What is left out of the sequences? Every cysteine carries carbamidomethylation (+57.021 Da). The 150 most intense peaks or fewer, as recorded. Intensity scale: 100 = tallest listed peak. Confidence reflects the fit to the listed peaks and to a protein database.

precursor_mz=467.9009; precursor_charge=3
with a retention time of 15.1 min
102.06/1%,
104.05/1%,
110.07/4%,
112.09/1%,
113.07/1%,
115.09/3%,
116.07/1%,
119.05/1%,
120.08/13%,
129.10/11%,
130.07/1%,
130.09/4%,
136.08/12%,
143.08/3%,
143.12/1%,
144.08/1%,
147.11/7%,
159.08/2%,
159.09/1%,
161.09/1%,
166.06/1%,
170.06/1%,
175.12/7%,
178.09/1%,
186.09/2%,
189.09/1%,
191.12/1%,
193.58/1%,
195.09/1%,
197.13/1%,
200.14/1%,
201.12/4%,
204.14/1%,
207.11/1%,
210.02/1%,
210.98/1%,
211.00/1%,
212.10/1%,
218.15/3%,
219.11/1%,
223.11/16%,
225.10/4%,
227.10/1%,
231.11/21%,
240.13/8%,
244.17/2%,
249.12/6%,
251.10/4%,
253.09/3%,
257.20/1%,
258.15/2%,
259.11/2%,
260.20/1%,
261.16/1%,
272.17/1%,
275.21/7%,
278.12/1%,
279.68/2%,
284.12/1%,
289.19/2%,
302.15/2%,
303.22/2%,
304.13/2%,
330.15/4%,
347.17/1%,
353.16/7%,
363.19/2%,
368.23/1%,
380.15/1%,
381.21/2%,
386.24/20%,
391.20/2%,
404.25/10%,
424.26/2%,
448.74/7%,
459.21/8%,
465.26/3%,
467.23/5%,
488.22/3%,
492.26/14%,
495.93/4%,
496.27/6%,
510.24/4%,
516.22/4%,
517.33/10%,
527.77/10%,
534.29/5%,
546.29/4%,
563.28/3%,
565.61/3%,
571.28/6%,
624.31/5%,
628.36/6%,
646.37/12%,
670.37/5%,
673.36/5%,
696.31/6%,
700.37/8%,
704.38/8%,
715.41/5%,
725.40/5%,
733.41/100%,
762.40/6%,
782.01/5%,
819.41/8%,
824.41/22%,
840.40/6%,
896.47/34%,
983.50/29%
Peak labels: 147.11 y1 +K, 275.21 y2 +K, 404.25 y3 +E, 517.33 y4 +I, 733.41 y6 +SE, 896.47 y7 +Y, 448.74 y7++, 983.50 y8 +S, 492.26 y8++, 527.77 y9++ +A, 129.10 y1-H2O, 130.09 y1-NH3, 257.20 y2-H2O, 386.24 y3-H2O, 628.36 y5-H2O, 259.11 b2-H2O, 330.15 b3-H2O, 102.06 a1, 249.12 a2, 115.09 int(AA-CO), 143.08 int(AA), 159.08 int(AS), 191.12 int(FA-CO), 219.11 int(FA), 223.11 int(SY-CO), 240.13 int(EK-H2O), 251.10 int(SY), 258.15 int(EK), 380.15 int(YSE), 120.08 immonium F, 136.08 immonium Y
What it could be:
  EFAASYSEIEKK [almost certain]
Mods: none
Theoretical neutral mass: 1400.6824 Da
Error: -1.1 ppm
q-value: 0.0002
Protein match: H/ACA ribonucleoprotein complex subunit 2 (PPAR00522_LOCUS16426, A0A7S0VCD9)
Protein positions: 131-142
Neutral mass: 1400.681 Da

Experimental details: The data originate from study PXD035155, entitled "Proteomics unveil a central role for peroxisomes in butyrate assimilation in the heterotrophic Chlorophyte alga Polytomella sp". The biological material was derived from Polytomella sp. SAG 198.80. Peptides were produced with trypsin as the protease. Data were collected on Q Exactive HF.